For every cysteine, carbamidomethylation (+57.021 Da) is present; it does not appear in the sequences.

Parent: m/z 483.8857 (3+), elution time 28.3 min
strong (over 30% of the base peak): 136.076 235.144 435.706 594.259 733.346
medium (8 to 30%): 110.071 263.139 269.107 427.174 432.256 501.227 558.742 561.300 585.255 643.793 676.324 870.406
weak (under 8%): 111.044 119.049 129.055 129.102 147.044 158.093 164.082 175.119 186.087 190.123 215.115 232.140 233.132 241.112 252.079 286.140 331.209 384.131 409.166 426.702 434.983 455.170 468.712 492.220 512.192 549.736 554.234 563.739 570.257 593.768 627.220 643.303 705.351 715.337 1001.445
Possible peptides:
1. YVAN(deam)MHGDETVGR, probability 99%
Formula: C60H92N18O22S | Explained intensity: 91% | Bonds covered: 12 of 12 | Residues whose order the peaks leave open: none
Assigned peaks: 175.119 (y1), 232.140 (y2), 331.209 (y3), 432.256 (y4), 561.300 (y5), 676.324 (y6), 733.346 (y7), 870.406 (y8), 435.706 (y8²⁺), 1001.445 (y9), 501.227 (y9²⁺), 558.742 (y10²⁺), 594.259 (y11²⁺), 643.793 (y12²⁺), 263.139 (b2), 158.093 (y1-NH3), 215.115 (y2-NH3), 715.337 (y7-H2O), 426.702 (y8-H2O²⁺), 492.220 (y9-H2O²⁺), 549.736 (y10-H2O²⁺), 585.255 (y11-H2O²⁺), 235.144 (a2), 241.112 (internal MH-CO), 269.107 (internal MH), 286.140 (internal VAN(deam)), 384.131 (internal N(deam)MH), 455.170 (internal AN(deam)MH), 110.071 (immonium H), 136.076 (immonium Y)

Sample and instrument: The sample was sourced from Homo sapiens. Protease for the digest: trypsin. For these spectra the fragmentation method was HCD.